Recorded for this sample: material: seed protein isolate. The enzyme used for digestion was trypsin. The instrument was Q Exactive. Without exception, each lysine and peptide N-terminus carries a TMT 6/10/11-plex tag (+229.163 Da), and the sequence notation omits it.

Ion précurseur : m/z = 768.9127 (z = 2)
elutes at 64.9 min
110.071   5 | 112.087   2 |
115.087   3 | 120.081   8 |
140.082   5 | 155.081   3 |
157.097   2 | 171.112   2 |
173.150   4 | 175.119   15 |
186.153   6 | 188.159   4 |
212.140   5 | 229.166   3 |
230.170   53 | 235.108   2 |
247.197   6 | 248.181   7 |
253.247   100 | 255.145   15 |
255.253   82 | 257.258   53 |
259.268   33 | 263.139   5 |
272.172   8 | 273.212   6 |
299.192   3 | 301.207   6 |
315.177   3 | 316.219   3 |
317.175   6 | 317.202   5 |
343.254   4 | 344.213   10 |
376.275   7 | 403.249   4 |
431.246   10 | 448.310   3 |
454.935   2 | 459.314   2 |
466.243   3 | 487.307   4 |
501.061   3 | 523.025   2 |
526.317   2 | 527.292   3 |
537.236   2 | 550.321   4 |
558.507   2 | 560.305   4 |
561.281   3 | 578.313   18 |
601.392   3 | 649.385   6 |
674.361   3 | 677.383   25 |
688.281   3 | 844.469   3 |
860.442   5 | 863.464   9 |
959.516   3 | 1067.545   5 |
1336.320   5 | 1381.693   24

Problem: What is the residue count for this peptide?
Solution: It has 11 residues.

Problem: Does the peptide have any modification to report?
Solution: No, none to report.

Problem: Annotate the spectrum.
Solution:
230.170,whole tag
677.383,b4
578.313,b3
255.145,y2-17
175.119,y1
431.246,b2
344.213,b1
863.464,b5
120.081,immonium F
272.172,y2
649.385,a4
860.442,y7
1067.545,b7
550.321,a3
560.305,b3-18
403.249,a2
959.516,y8
527.292,y5
674.361,y6
561.281,b3-17
316.219,a1
112.087,immonium R-17

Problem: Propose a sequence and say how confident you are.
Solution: NSFVWFGPTPR [99%]

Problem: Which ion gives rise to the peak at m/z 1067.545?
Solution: The ion observed at m/z 1067.545 is b7. It represents the first 7 residues (NSFVWFG), charge 1+.

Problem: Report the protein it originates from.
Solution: Uncharacterized protein (KIW84_010071, A0A9D5BB22, Pisum sativum), residues 94 to 104.

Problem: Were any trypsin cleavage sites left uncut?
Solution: It has none.